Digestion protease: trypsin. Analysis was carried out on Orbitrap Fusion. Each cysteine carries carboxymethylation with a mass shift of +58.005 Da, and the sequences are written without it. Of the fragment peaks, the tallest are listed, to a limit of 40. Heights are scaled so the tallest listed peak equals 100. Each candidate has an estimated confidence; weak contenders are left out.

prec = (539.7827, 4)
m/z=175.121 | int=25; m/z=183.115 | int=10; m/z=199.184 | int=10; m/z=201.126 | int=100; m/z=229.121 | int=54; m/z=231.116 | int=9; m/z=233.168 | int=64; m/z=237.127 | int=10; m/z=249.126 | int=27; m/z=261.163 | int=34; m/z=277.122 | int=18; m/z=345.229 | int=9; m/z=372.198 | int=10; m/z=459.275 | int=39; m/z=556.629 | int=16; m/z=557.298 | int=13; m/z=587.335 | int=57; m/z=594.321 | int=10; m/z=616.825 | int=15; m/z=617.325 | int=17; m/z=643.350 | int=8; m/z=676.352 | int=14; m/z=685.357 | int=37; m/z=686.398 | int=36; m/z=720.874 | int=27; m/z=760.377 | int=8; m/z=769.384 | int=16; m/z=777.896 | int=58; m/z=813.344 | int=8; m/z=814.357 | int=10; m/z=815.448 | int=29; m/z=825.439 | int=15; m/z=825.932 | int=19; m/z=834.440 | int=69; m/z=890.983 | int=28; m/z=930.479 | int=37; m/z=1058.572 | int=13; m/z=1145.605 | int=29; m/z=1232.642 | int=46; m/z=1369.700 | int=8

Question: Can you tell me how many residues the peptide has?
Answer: 19 residues in total.

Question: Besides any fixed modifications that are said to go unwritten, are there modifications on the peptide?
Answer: No reportable modification.

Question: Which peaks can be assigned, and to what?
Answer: 175.12: y1, 345.23: y3, 459.28: y4, 587.34: y5, 686.40: y6, 815.45: y7, 930.48: y8, 1058.57: y9, 1145.61: y10, 1232.64: y11, 616.83: y11++, 1369.70: y12, 685.36: y12++, 720.87: y13++, 777.90: y14++, 834.44: y15++, 556.63: y15+++, 890.98: y16++, 594.32: y16+++, 643.35: y17+++, 229.12: b2, 676.35: y12-H2O++, 769.38: y14-NH3++, 825.44: y15-H2O++, 825.93: y15-NH3++, 201.13: a2, 233.17: internal-FL-CO, 249.13: internal-EF-CO, 261.16: internal-FL, 277.12: internal-EF, 617.33: y11++ iso1

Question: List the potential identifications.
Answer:
1. VEFLLNAHSSKDEVQNAVR 99%

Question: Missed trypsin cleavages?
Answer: Yes; the enzyme missed 1, after K11.

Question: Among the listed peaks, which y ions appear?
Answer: y1, y3, y4, y5, y6, y7, y8, y9, y10, y11, y12, y13, y14, y15, y16 and y17.

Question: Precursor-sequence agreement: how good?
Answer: The mass error is -0.2 ppm, as the calculated m/z is 539.7828.

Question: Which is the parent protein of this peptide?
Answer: Collagen alpha-3(VI) chain (COL6A3, A0A8D0XST9), residues 1281 to 1299; number of other genes with the same peptide: 97.